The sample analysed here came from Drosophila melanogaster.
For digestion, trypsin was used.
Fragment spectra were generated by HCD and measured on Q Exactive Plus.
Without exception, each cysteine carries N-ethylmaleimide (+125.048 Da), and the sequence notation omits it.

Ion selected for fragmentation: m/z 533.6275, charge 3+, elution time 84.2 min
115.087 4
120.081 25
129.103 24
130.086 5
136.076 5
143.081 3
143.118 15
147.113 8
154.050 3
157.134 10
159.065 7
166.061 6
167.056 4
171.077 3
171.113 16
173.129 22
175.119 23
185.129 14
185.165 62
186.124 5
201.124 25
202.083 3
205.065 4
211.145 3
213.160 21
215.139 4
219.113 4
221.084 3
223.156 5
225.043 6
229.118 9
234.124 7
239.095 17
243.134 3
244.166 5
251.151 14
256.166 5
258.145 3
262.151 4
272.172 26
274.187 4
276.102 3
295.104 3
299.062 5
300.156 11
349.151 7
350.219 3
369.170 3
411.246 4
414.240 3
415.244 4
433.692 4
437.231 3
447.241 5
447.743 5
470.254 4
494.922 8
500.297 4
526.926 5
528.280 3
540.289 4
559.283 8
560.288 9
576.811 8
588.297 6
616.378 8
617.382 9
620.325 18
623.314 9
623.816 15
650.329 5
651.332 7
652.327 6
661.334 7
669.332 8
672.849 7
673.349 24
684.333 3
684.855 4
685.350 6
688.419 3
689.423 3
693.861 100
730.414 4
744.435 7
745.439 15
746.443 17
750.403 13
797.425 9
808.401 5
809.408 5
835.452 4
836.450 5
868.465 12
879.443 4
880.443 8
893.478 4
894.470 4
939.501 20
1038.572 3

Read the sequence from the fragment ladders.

Since the precursor at m/z 533.6275 has charge 3+, its neutral mass is 1597.861 Da.

y fragments, read from the C-terminus, starting with one water and one proton (19.018):
y1 175.119: +156.101 = R
y2 274.187: +99.068 = V
y3 411.246: +137.059 = H
y4 540.289: +129.043 = E
y5 669.332: +129.043 = E
y6 797.425: +128.093 = K
y7 868.465: +71.040 = A
y8 939.501: +71.036 = A
y9 1038.572: +99.071 = V
Gap between the last y ion and the whole peptide (MH+): 560.30 = an unresolved gap

So far the sequence reads <gap 560.30>VAAKEEHVR, with masses in place of the unread parts.

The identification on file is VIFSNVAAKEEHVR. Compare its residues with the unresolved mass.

- VIFSN: calculated 560.296, observed 560.30
The peptide's calculated mass is 1597.858 Da.

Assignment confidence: 0.99
Ion assignments:
y1	175.119
y2	274.187
y3	411.246
y4	540.289
y5	669.332
y6	797.425
y7	868.465
y8	939.501
y8^2	470.254
y9	1038.572
y10^2	576.811
y11^2	620.325
y12^2	693.861
y13^2	750.403
b2	213.160
y12-H2O^2	684.855
y12-NH3^2	685.350
a2	185.165
internal-FSN	349.151
imm(F)	120.081